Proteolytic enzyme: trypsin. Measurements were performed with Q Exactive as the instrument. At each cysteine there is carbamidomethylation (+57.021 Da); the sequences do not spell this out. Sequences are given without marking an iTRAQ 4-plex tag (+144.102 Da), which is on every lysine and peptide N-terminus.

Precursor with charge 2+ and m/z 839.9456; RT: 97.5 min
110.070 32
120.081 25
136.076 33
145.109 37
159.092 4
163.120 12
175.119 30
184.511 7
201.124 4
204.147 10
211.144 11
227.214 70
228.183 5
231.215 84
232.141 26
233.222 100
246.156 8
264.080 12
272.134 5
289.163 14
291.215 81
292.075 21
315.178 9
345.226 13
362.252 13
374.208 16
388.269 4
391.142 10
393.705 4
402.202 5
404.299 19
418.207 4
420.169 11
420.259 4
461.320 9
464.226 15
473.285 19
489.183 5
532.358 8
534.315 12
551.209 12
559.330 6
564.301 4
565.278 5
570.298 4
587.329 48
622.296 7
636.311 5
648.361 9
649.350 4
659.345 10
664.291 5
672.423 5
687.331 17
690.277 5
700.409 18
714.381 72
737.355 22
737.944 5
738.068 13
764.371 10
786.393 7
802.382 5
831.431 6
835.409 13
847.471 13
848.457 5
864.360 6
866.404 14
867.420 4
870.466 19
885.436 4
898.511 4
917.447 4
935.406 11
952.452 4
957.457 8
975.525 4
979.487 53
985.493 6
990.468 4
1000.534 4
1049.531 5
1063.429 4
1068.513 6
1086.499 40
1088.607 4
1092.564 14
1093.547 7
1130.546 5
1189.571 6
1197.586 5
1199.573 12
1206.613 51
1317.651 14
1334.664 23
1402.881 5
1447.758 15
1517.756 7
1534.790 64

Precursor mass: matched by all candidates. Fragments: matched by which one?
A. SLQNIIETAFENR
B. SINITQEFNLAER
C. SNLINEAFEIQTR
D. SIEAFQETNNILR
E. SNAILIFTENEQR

A, sequence SLQNIIETAFENR.

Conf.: 99%
Annotated peaks: [(175.119, "y1+"), (289.163, "y2+"), (418.207, "y3+"), (565.278, "y4+"), (636.311, "y5+"), (737.355, "y6+"), (866.404, "y7+"), (979.487, "y8+"), (1092.564, "y9+"), (1206.613, "y10+"), (1334.664, "y11+"), (1447.758, "y12+"), (232.141, "b1+"), (345.226, "b2+"), (473.285, "b3+"), (587.329, "b4+"), (700.409, "b5+"), (272.134, "y2-NH3+"), (1317.651, "y11-NH3+"), (570.298, "b4-NH3+"), (204.147, "a1+"), (559.330, "a4+"), (831.431, "parent-NH3++"), (120.081, "F immonium"), (145.109, "cleaved tag")]